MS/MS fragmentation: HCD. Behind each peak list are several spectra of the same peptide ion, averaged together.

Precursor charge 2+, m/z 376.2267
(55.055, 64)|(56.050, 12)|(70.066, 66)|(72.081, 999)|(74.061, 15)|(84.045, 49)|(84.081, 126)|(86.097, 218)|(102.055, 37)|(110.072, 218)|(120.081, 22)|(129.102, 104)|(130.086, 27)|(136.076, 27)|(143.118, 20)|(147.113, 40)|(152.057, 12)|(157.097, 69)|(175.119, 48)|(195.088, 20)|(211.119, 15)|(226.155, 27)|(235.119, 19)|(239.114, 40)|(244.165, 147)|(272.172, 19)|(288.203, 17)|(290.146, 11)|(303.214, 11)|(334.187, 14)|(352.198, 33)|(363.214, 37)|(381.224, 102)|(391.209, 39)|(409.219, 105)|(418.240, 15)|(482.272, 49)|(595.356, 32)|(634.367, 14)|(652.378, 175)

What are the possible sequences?
- VGLTHPK 99%

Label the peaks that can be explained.
ion	m/z
imm P	70.066
imm V	72.081
imm T	74.061
imm K-NH3	84.081
imm L/I	86.097
imm H	110.072
a2	129.102
y1-NH3	130.086
y1	147.113
b2	157.097
int(TH-CO)	211.119
y2-H2O	226.155
int(HP)	235.119
int(TH)	239.114
y2	244.165
int(LTH-H2O)	334.187
int(LTH)	352.198
y3-H2O	363.214
y3	381.224
int(GLTH)	409.219
y4	482.272
y5	595.356
y6-H2O	634.367
y6	652.378